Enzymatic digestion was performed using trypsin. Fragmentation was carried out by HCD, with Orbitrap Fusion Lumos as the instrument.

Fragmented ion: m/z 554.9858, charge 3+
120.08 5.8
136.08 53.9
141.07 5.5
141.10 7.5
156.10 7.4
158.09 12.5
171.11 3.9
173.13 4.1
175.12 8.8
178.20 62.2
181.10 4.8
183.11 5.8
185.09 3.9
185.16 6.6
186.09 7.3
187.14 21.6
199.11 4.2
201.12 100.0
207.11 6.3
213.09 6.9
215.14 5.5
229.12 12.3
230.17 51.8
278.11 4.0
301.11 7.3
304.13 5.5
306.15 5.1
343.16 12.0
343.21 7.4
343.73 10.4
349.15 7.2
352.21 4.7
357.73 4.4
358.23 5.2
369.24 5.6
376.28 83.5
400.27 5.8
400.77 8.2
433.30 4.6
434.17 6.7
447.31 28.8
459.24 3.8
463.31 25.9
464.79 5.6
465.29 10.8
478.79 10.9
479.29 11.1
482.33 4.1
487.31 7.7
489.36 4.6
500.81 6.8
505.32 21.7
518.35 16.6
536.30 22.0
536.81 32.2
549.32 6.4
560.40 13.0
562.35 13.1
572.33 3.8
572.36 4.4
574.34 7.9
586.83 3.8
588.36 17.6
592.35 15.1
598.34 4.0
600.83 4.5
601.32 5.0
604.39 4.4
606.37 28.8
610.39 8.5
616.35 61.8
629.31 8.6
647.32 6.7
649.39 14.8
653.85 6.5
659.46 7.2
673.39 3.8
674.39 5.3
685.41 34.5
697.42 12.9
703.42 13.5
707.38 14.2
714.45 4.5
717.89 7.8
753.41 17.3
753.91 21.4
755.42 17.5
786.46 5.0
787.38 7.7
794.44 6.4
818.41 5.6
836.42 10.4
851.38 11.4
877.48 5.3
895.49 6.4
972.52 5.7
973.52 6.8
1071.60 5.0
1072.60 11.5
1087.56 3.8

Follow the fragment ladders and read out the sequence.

The neutral mass calculated from the precursor m/z 554.9858 and charge 3+ is 1661.936 Da.

y ladder (C-terminus first), start = water + proton (19.018):
y1 376.28: +357.26 = K(+229.16)
y2 463.31: +87.03 = S
y3 592.35: +129.04 = E
y4 707.38: +115.03 = D
y5 836.42: +129.04 = E
The last y ion falls 826.52 short of MH+, which corresponds to an open gap

From a start of one proton (1.007), the b ions read from the N-terminal end:
b(n) 714.45: +713.44 = an open gap
b(n) 1071.60: +357.15 = an open gap
Gap from the last b ion to MH+ - H2O: 573.33 = an open gap

Between the cleavages of b 714.45 and y 836.42, by the precursor mass: 113.08 = L/I

So far the sequence reads <713.44>LEDESK[+229.1629], with masses in place of the unread parts. Mass does not tell L from I, so L stands for either.

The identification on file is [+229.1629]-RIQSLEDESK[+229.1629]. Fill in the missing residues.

713.44 = [+229.1629]-RIQS (calculated 713.439)
Whole peptide: calculated 1661.935 Da, measured 1661.936.

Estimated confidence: 0.99
Matched peaks: cleaved tag at 230.17; b4++ at 357.73; y1 at 376.28; y2 at 463.31; b6++ at 478.79; b6++ iso1 at 479.29; b2-NH3 at 482.33; b7++ at 536.30; y3-H2O at 574.34; y3 at 592.35; b8++ at 600.83; b8++ iso1 at 601.32; b3-NH3 at 610.39; b4-NH3 at 697.42; y4 at 707.38; b4 at 714.45; y5-H2O at 818.41; y5 at 836.42; b7 at 1071.60
Probably mixed in: [+229.1629]-DNSTM[+15.9949]GYMAAK[+229.1629] (3+), giving y2 at 447.31; b2 at 459.24; y3 at 518.35; b4 at 647.32; y4 at 649.39; b6 at 851.38